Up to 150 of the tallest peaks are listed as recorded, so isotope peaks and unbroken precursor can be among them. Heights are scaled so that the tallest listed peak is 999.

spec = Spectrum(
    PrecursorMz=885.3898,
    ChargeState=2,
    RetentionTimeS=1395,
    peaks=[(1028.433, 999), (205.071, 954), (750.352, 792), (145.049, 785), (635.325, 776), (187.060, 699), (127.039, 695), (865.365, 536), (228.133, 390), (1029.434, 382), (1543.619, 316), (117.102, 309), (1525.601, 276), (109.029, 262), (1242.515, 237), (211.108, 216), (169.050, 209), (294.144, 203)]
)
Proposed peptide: VQNGEDVYDDQGRQF (secure, 99%)
Backbone bonds with an ion: 7 of 14; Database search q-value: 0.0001; From protein: Thioredoxin reductase, putative (AFUA_5G03540, Q4WEM5); Residues: 241-255; Measured neutral mass: 1768.765 Da
Explained peaks:
* 294.144 = y2+ +QF
* 635.325 = y5+ +QGR
* 750.352 = y6+ +D
* 865.365 = y7+ +D
* 1028.433 = y8+ +Y
* 1242.515 = y10+ +DV
* 228.133 = b2+ +VQ
* 1525.601 = y13-NH3+
* 211.108 = b2-NH3+
* 1029.434 = y8+ isotope

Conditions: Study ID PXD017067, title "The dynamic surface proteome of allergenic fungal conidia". Proteins were subjected to digestion with trypsin. The instrument was Q Exactive.